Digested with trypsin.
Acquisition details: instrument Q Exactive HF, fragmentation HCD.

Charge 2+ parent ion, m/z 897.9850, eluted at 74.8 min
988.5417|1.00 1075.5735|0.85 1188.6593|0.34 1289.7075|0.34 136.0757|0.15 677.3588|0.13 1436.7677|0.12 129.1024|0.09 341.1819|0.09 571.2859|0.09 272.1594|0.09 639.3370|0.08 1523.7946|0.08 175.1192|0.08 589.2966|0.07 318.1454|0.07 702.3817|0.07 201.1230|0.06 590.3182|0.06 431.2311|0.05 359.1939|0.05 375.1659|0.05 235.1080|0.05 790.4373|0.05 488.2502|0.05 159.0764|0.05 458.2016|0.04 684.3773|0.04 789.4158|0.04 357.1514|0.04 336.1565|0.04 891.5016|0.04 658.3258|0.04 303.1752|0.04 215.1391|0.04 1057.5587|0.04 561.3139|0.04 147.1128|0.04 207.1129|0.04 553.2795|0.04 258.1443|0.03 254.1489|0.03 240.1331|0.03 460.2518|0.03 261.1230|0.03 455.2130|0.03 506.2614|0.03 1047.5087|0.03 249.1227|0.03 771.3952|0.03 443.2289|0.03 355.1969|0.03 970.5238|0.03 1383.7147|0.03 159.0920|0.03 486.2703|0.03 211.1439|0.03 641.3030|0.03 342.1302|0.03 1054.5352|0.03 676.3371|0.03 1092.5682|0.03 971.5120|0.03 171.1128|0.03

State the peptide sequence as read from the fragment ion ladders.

The precursor is at m/z 897.9850, its charge is 2+, and its neutral mass is 1793.955 Da.

y series, read from the C-terminus, beginning at water plus a proton (19.018):
y1 175.1192: +156.1014 = R
y? 303.1752: +128.0560 = perhaps Q, or A + G (order unknown)
y? 590.3182: +287.1430 = perhaps M + R, or T + W (order unknown)
y? 677.3588: +87.0406 = S
y? 790.4373: +113.0785 = L/I
y? 891.5016: +101.0643 = T
y? 988.5417: +97.0401 = P
y? 1075.5735: +87.0318 = S
y? 1188.6593: +113.0858 = L/I
y? 1289.7075: +101.0482 = T
y? 1436.7677: +147.0602 = F
y? 1523.7946: +87.0269 = S
What is left from the last y ion to MH+: 271.17 = an open gap

b series | from N-terminus | start H+ (1.007):
b2 159.0764: +158.0691 = perhaps A + S, or G + T (order unknown)
b3 272.1594: +113.0830 = L/I
b4 359.1939: +87.0345 = S
b5 506.2614: +147.0675 = F

From these steps alone: (158.0691 Da)LSFTLSPTLS(287.1430 Da)(128.0560 Da)R. Leu and Ile weigh the same, so both are written L.

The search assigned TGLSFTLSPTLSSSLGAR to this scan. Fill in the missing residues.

- TG: calculated 158.069, observed 158.0691
- SSL: calculated 287.148, observed 287.1430
- GA: calculated 128.059, observed 128.0560
The whole peptide comes to 1793.952 Da, against 1793.955 measured.

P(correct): 99%
Fragment matches: b2 at 159.0764; int(GL) at 171.1128; y1 at 175.1192; int(LS) at 201.1230; int(SF-CO) at 207.1129; int(TL) at 215.1391; int(SF) at 235.1080; int(GLS-H2O) at 240.1331; int(FT) at 249.1227; b3-H2O at 254.1489; int(GLS) at 258.1443; b3 at 272.1594; y3 at 303.1752; int(SFT-H2O) at 318.1454; int(SFT) at 336.1565; b4-H2O at 341.1819; b4 at 359.1939; y5-NH3 at 486.2703; b5-H2O at 488.2502; b5 at 506.2614; b6-H2O at 589.2966; y6 at 590.3182; y7 at 677.3588; b7-H2O at 702.3817; b8-H2O at 789.4158; y8 at 790.4373; y9 at 891.5016; y10-H2O at 970.5238; y10-NH3 at 971.5120; y10 at 988.5417; y11-H2O at 1057.5587; y11 at 1075.5735; y12 at 1188.6593; y13 at 1289.7075; y14 at 1436.7677; y15 at 1523.7946